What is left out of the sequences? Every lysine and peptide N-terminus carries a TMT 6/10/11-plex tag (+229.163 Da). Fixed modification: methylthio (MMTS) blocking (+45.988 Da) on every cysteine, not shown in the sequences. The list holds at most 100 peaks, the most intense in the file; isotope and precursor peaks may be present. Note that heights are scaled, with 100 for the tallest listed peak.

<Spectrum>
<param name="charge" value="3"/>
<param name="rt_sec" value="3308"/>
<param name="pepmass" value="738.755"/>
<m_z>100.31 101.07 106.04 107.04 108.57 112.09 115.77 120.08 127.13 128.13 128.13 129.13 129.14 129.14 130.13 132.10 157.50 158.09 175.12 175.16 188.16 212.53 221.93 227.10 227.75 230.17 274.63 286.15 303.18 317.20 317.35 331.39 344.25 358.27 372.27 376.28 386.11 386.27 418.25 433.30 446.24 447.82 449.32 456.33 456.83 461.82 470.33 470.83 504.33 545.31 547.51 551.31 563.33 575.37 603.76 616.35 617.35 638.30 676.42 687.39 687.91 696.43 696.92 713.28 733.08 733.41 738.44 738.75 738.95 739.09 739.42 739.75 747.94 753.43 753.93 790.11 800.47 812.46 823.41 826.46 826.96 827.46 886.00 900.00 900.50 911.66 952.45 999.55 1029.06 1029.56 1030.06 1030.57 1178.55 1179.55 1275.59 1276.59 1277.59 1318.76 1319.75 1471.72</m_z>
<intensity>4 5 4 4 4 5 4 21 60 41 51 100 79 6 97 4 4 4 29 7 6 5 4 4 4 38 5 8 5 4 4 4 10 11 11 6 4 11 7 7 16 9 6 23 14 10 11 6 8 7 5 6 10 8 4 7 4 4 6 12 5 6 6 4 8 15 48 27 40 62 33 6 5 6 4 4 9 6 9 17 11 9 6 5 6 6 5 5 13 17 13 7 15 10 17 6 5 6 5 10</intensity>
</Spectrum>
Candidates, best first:
- RKPVPPEEMEFIQR | almost certain, 99%
PTMs: only the fixed ones | Source protein: Alpha-ketoglutarate dehydrogenase subunit 4 (KGD4, G1SNJ3) | Location: 160-173 | Observed mass: 2213.243 Da | Order not fixed by the main ion series: P3-V4, P6-E7, M9-E10
What each peak is:
101.07	imm(Q)
112.09	imm(R-NH3)
120.08	imm(F)
127.13	reporter ion
128.13	reporter ion
128.13	reporter ion
129.13	reporter ion
129.14	reporter ion
129.14	reporter ion
130.13	reporter ion
158.09	y1-NH3
175.12	y1
230.17	whole tag
286.15	y2-NH3
303.18	y2
372.27	b2^2+
386.27	b1
461.82	b4-NH3^2+
470.33	b4^2+
470.83	b4^2+ iso1
563.33	y4
638.30	y10^2+
687.91	b8-NH3^2+
696.43	b8^2+
713.28	int. PPEEME
733.08	precursor-NH3^3+
733.41	precursor-NH3^3+ iso1
738.75	precursor^3+
739.09	precursor^3+ iso1
739.42	precursor^3+ iso2
739.75	precursor^3+ iso3
753.43	b9-NH3^2+
753.93	b9-NH3^2+ iso1
823.41	y6
826.46	b10^2+
826.96	b10^2+ iso1
827.46	b10^2+ iso2
900.00	b11^2+
900.50	b11^2+ iso1
952.45	y7
1178.55	y9
1179.55	y9 iso1
1275.59	y10
1276.59	y10 iso1
1277.59	y10 iso2
1471.72	y12
Likely co-fragmented peptide: SEVAALTAAGK, charge 2, m/z 738.45; its peaks: y1 376.28, y2 433.30, b2 446.24, y3 504.33, b3 545.31, y4 575.37, b4 616.35, y5 676.42, b5 687.39, b6 800.47

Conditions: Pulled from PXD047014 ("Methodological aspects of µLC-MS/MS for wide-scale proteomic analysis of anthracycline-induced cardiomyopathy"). In terms of species, the sample is from Oryctolagus cuniculus. The study tests whether microflow LC-MS/MS can replace nanoflow LC-MS/MS for deep TMT-based proteomics, applied to rabbit left ventricular myocardium from severe daunorubicin-induced cardiomyopathy. Three daunorubicin-treated and three saline control rabbits were TMT-labelled, pooled, and analysed after 1D or 2D (high-pH fractionation) separation. Cleaved with trypsin. Fragment spectra were generated by HCD and measured on Q Exactive.